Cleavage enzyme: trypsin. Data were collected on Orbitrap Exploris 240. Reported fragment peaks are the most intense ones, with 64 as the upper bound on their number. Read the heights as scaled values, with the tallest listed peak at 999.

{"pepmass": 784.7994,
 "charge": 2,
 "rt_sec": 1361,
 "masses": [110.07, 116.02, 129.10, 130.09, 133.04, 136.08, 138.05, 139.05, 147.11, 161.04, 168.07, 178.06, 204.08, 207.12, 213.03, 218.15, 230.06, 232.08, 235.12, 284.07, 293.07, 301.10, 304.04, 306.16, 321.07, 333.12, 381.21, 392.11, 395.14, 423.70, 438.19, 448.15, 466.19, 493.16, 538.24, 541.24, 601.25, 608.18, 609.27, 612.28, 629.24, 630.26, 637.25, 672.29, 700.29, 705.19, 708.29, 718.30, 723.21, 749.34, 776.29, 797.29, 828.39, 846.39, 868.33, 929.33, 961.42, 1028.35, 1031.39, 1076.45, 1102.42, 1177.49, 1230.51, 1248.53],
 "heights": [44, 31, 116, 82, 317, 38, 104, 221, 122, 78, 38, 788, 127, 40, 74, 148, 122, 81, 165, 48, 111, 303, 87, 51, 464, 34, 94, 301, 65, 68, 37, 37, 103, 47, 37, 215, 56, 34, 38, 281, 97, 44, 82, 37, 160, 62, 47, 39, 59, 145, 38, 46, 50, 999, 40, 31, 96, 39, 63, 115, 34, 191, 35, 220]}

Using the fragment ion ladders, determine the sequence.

The precursor is at m/z 784.7994, its charge is 2+, and its neutral mass is 1567.584 Da.

y series from the C-terminal end, starting value H2O + H+ (19.018):
y1 147.11: +128.09 = K
y2 218.15: +71.04 = A
y3 381.21: +163.06 = Y
y4 541.24: +160.03 = C(+57.02)
y5 612.28: +71.04 = A
y6 749.34: +137.06 = H
y7 846.39: +97.05 = P
y8 961.42: +115.03 = D
y9 1076.45: +115.03 = D
y10 1177.49: +101.04 = T
y11 1248.53: +71.04 = A
Beyond the last y ion, up to the whole peptide (MH+): 320.06 = tentatively C(+57.02) + C(+57.02)

Start at 1.007 (a proton) and follow the b series from the N-terminus:
b2 321.07: +320.06 = tentatively C(+57.02) + C(+57.02)
b3 392.11: +71.04 = A
b4 493.16: +101.05 = T
b5 608.18: +115.02 = D
b6 723.21: +115.03 = D
b(n) 1028.35: +305.14 = an unread stretch

These singly charged ions give only part of the sequence: <gap 320.06>ATDDPHAC[Carbamidomethyl]YAK.

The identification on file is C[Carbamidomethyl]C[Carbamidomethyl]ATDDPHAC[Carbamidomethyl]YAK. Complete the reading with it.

C[Carbamidomethyl]C[Carbamidomethyl] accounts for the 320.06 gap (calc. 320.061).
Peptide mass: 1567.585 Da (calculated).

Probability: 0.99
Ion assignments: y1+ 147.11, y2+ 218.15, y3+ 381.21, y4+ 541.24, y5+ 612.28, y6+ 749.34, y7+ 846.39, y7++ 423.70, y8+ 961.42, y9+ 1076.45, y10+ 1177.49, y11+ 1248.53, b2+ 321.07, b3+ 392.11, b4+ 493.16, b5+ 608.18, b6+ 723.21, b9+ 1028.35, y1-H2O+ 129.10, y1-NH3+ 130.09, y11-H2O+ 1230.51, a1+ 133.04, a2+ 293.07, parent-NH3++ 776.29, internal-C[Carbamidomethyl]A-CO 204.08, internal-PH-CO 207.12, internal-C[Carbamidomethyl]A 232.08, internal-PH 235.12, internal-PHA 306.16, internal-C[Carbamidomethyl]AT 333.12, internal-AC[Carbamidomethyl]Y 395.14, internal-PHAC[Carbamidomethyl] 466.19, internal-PHAC[Carbamidomethyl]YA 700.29, Imm-H 110.07, Imm-Y 136.08